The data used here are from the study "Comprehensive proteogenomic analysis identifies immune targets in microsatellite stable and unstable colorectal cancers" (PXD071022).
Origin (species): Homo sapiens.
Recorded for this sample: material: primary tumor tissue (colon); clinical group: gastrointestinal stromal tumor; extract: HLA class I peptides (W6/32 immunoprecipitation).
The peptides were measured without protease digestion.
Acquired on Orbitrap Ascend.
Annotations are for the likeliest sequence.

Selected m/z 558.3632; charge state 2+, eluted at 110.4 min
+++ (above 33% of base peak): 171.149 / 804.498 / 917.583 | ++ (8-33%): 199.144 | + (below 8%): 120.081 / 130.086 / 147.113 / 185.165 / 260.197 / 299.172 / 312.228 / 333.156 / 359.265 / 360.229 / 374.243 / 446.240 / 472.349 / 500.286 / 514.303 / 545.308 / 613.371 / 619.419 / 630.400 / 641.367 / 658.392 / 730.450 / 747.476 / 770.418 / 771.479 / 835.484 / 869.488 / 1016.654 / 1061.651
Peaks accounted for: 147.113: y_1 +K, 260.197: y_2 +L, 359.265: y_3 +V, 472.349: y_4 +L, 619.419: y_5 +F, 747.476: y_6 +Q, 374.243: y_6++, 804.498: y_7 +G, 917.583: y_8 +L, 1016.654: y_9 +V, 199.144: b_2 +VV, 312.228: b_3 +L, 130.086: y_1-NH3, 730.450: y_6-NH3, 171.149: a_2, 299.172: int. LGQ, 333.156: int. GQF, 360.229: int. FLV, 446.240: int. LGQF, 120.081: imm F
Candidate: VVLGQFLVLK
Estimated probability: 0.99
Could also be: n/a
PTMs: none; Error: +0.4 ppm; Cleavages seen: 9 of 9; Residues the ladder does not order: none